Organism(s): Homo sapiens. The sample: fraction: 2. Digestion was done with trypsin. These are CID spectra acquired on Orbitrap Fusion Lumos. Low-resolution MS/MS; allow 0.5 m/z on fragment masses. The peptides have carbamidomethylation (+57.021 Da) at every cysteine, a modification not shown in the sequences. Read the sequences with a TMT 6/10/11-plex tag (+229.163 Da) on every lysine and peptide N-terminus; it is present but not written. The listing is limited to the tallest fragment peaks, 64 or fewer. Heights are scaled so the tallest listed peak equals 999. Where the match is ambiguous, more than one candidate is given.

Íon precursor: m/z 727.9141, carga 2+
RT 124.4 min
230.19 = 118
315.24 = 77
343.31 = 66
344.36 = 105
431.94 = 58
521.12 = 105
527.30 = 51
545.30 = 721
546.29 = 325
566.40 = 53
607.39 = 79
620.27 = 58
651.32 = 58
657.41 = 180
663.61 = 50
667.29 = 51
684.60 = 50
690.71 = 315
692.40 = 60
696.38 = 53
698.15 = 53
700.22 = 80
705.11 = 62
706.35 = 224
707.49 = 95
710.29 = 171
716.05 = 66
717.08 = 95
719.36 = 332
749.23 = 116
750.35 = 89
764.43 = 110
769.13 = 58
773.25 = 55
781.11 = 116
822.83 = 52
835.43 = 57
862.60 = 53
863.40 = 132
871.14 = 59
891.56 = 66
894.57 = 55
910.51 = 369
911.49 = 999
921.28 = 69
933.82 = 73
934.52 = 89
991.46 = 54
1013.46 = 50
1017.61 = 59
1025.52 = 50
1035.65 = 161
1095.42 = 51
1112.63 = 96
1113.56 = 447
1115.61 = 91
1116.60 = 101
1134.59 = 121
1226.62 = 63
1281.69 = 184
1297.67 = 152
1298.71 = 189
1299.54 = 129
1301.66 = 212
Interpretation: ISDFGLATVFR (99%)
Calculated monoisotopic mass: 1453.8132 Da | Matched intensity: 32% | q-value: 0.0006 | Species: Homo sapiens | Residues whose order the peaks leave open: A7-R11
Identified fragments:
230.19 = 118 <unknown>
315.24 = 77 <a1>
343.31 = 66 <b1>
344.36 = 105 <unknown>
431.94 = 58 <unknown>
521.12 = 105 <unknown>
527.30 = 51 <b3-H2O>
545.30 = 721 <b3>
546.29 = 325 <b3 iso1>
566.40 = 53 <unknown>
607.39 = 79 <unknown>
620.27 = 58 <unknown>
651.32 = 58 <unknown>
657.41 = 180 <unknown>
663.61 = 50 <unknown>
667.29 = 51 <unknown>
684.60 = 50 <unknown>
690.71 = 315 <unknown>
692.40 = 60 <b4>
696.38 = 53 <unknown>
698.15 = 53 <unknown>
700.22 = 80 <unknown>
705.11 = 62 <unknown>
706.35 = 224 <y6>
707.49 = 95 <y6 iso1>
710.29 = 171 <unknown>
716.05 = 66 <unknown>
717.08 = 95 <unknown>
719.36 = 332 <prec-H2O++>
749.23 = 116 <b5>
750.35 = 89 <unknown>
764.43 = 110 <unknown>
769.13 = 58 <unknown>
773.25 = 55 <unknown>
781.11 = 116 <unknown>
822.83 = 52 <unknown>
835.43 = 57 <unknown>
862.60 = 53 <b6>
863.40 = 132 <unknown>
871.14 = 59 <unknown>
891.56 = 66 <unknown>
894.57 = 55 <unknown>
910.51 = 369 <y8>
911.49 = 999 <unknown>
921.28 = 69 <unknown>
933.82 = 73 <unknown>
934.52 = 89 <unknown>
991.46 = 54 <unknown>
1013.46 = 50 <unknown>
1017.61 = 59 <unknown>
1025.52 = 50 <y9>
1035.65 = 161 <unknown>
1095.42 = 51 <y10-NH3>
1112.63 = 96 <y10>
1113.56 = 447 <unknown>
1115.61 = 91 <b9-H2O>
1116.60 = 101 <unknown>
1134.59 = 121 <unknown>
1226.62 = 63 <unknown>
1281.69 = 184 <unknown>
1297.67 = 152 <unknown>
1298.71 = 189 <unknown>
1299.54 = 129 <unknown>
1301.66 = 212 <unknown>